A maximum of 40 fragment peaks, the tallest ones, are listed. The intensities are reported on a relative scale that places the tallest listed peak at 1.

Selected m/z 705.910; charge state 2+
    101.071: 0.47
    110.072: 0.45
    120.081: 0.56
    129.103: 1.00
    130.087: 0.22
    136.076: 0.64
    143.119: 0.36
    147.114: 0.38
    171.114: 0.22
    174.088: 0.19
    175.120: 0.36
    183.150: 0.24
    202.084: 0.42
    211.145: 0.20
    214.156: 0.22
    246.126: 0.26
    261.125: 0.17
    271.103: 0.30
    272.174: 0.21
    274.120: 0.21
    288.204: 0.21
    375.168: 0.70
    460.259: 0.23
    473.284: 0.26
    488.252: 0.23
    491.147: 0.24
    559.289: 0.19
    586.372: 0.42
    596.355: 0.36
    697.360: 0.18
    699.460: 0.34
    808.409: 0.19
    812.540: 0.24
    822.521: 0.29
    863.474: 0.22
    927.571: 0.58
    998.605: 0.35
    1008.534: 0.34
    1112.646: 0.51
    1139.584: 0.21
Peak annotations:
927.571	y9
1112.646	y11
101.071	immonium Q
586.372	y6
175.120	y1
143.119	a2
998.605	y10
699.460	y7
473.284	y5
812.540	y8
171.114	b2
808.409	b8-NH3
Proposed sequence: AVQNADLIIAVGAR
Confidence: 99%
Formula: C61H107N19O19 | Monoisotopic mass: 1409.7991 Da | Explained intensity: 32% | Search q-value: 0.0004 | Source protein: Acetolactate synthase catalytic subunit, mitochondrial (ILV2, P07342) | Protein's organism: Saccharomyces cerevisiae | Neutral mass: 1409.805 Da

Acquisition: Organism(s): Saccharomyces cerevisiae. The sample: material: mitochondria; genotype: fmp40 deletion; method: Orbitrap Exploris 480, DDA positive mode. The digesting enzyme was trypsin. For these spectra the fragmentation method was HCD.